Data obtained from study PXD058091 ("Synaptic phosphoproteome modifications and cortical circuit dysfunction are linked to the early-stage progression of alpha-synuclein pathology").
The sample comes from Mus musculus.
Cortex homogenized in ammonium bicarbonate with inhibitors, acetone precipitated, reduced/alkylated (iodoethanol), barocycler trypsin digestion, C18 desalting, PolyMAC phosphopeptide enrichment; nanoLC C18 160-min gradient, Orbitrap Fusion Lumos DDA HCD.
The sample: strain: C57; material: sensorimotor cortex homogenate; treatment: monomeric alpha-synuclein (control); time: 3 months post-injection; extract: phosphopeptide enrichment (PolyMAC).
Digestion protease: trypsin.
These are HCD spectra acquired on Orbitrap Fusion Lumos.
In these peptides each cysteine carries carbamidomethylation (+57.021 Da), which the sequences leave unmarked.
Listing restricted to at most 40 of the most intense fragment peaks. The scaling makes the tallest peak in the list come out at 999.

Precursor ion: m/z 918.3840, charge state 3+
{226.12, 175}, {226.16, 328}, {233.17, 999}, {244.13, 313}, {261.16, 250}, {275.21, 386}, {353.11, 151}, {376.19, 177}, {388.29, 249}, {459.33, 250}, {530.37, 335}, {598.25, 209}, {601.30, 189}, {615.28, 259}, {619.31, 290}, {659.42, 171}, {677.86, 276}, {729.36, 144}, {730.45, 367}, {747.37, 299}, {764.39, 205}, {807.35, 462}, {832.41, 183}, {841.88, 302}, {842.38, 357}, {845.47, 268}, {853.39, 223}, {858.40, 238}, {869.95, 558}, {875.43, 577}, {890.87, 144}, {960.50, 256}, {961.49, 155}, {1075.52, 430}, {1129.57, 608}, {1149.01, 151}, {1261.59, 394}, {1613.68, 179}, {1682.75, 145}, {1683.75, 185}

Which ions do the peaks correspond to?
- y2 +KK, 275.21
- y3 +L, 388.29
- y4 +A, 459.33
- y5 +A, 530.37
- y6 +E, 659.42
- y7 +A, 730.45
- y8 +D, 845.47
- y9 +D, 960.50
- y10 +D, 1075.52
- y12 +GE, 1261.59
- b2 +FI, 261.16
- b3 +D, 376.19
- b5 +KD, 619.31
- b6 +Q, 747.37
- b7 +Q, 875.43
- y17-H3PO4 2+, 890.87
- b4-NH3 2+, 244.13
- b5-H2O, 601.30
- b6-H2O, 729.36
- b7-NH3, 858.40
- a2, 233.17
- int QP, 226.12

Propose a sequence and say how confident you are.
FIDKDQQPS(+79.97)GS(+79.97)EGEDDDAEAALKK
Posterior probability: 0.99
Other possibilities: n/a

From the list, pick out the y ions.
y2, y3, y4, y5, y6, y7, y8, y9, y10 and y12.

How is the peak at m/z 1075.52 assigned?
m/z 1075.52 is assigned as y10, that is, the last 10 residues (DDDAEAALKK), charge 1+.